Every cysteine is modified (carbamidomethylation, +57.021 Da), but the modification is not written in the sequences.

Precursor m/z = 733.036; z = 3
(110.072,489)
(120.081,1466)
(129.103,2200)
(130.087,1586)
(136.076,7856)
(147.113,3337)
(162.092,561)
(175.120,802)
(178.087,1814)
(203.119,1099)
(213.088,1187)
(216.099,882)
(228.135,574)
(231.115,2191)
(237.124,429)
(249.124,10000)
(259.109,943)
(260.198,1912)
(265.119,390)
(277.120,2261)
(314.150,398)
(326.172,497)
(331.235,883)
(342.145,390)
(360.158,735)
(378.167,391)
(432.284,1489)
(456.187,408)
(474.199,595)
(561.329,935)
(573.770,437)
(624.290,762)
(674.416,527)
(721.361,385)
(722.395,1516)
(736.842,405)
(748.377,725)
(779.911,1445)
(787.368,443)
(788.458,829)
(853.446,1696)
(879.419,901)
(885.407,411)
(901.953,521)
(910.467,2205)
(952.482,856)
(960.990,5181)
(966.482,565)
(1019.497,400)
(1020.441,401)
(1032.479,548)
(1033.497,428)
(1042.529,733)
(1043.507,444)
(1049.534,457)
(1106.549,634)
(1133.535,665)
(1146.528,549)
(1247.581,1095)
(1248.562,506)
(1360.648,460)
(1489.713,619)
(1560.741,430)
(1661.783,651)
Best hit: [Acetyl]-AYTNFDAERDALNIETAIK [probable, 85%]
PTMs: acetylation on the N-terminus
Molecular formula: C96H149N25O34
Matched intensity: 70%
Backbone bonds with an ion: 13 of 18
Precursor neutral mass: 2196.086 Da
Stretches of unproven order: A7-L12
Annotated peaks: 120.081 (F immonium), 129.103 (y1-18), 130.087 (y1-17), 136.076 (Y immonium), 147.113 (y1), 216.099 (internal TN), 228.135 (internal LN), 237.124 (internal YT-28), 249.124 (a2), 259.109 (b2-18), 260.198 (y2), 265.119 (internal YT), 277.120 (b2), 331.235 (y3), 360.158 (b3-18), 378.167 (b3), 432.284 (y4), 474.199 (b4-18), 561.329 (y5), 674.416 (y6), 722.395 (y13(2+)), 779.911 (y14(2+)), 788.458 (y7), 853.446 (y15(2+)), 901.953 (y16-17(2+)), 910.467 (y16(2+)), 952.482 (y17-17(2+)), 960.990 (y17(2+)), 1042.529 (y18(2+))

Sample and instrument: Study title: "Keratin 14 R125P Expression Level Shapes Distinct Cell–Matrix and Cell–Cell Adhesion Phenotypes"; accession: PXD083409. Biological source: Homo sapiens. Conditions of this sample: material: integrin adhesion complexes from keratinocytes; time: 72 h culture; extract: DTBP-crosslinked integrin adhesion complex isolation, in-gel trypsin digestion. Enzymatic digestion was performed using trypsin. What were the spectra measured on? Q Exactive HF.